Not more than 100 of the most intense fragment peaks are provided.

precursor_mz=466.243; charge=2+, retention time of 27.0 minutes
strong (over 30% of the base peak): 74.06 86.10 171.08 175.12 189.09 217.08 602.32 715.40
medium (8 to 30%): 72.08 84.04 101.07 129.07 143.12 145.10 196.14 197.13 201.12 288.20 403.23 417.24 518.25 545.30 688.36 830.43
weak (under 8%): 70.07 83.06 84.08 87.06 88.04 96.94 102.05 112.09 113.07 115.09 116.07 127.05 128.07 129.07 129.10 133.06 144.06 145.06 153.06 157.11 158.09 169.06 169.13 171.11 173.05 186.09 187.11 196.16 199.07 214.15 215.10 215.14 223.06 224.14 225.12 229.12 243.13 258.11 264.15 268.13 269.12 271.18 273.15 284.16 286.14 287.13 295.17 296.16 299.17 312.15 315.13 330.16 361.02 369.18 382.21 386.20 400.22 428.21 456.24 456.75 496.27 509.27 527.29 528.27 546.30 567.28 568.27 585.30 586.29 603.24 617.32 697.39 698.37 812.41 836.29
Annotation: 175.12 [y1+ +R], 288.20 [y2+ +I], 417.24 [y3+ +E], 545.30 [y4+ +Q], 273.15 [y4++], 602.32 [y5+ +G], 715.40 [y6+ +L], 830.43 [y7+ +D], 217.08 [b2+ +TD], 330.16 [b3+ +L], 157.11 [y1-H2O+], 158.09 [y1-NH3+], 271.18 [y2-NH3+], 400.22 [y3-NH3+], 527.29 [y4-H2O+], 528.27 [y4-NH3+], 264.15 [y4-H2O++], 585.30 [y5-NH3+], 697.39 [y6-H2O+], 698.37 [y6-NH3+], 199.07 [b2-H2O+], 312.15 [b3-H2O+], 369.18 [b4-H2O+], 74.06 [a1+], 189.09 [a2+], 143.12 [LG-CO internal], 171.11 [LG internal], 186.09 [GQ internal], 201.12 [DL-CO internal], 215.14 [EI-CO internal], 225.12 [EI-H2O internal], 229.12 [DL internal], 243.13 [EI internal], 258.11 [QE internal], 286.14 [DLG internal], 299.17 [LGQ internal], 315.13 [GQE internal], 428.21 [LGQE internal], 84.04 [imm. E-H2O], 86.10 [imm. L/I], 88.04 [imm. D], 101.07 [imm. Q], 102.05 [imm. E], 112.09 [imm. R-NH3]
Sequence: TDLGQEIR (99%)
Modified residues: none
Chemical formula: C38H66N12O15
Calculated monoisotopic mass: 930.4771 Da
Share of listed intensity explained: 72%
Cleavages seen: 7 of 7
Protein match: Uncharacterized protein (NITMOv2_4420, A0A0K2GIM0)
Protein positions: 62-69
Protein's organism: Nitrospira moscoviensis
Precursor neutral mass: 930.471 Da
Order not shown by the fragments: none

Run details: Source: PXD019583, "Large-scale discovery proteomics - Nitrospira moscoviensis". Species of origin: Nitrospira moscoviensis. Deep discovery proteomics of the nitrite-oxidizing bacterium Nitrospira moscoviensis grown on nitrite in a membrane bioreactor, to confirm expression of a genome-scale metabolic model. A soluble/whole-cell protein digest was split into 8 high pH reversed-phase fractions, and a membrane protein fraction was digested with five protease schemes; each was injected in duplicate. Sample conditions: run type: fraction series; strain: M-1; genome: NZ_CP011801.1; material: cells; medium: NOB mineral salts medium with nitrite; setting: membrane bioreactor, steady state; extract: soluble protein fraction, high pH reversed-phase fractionated; fraction: high pH fraction 1. The proteins underwent trypsin digestion. Which instrument? Q Exactive.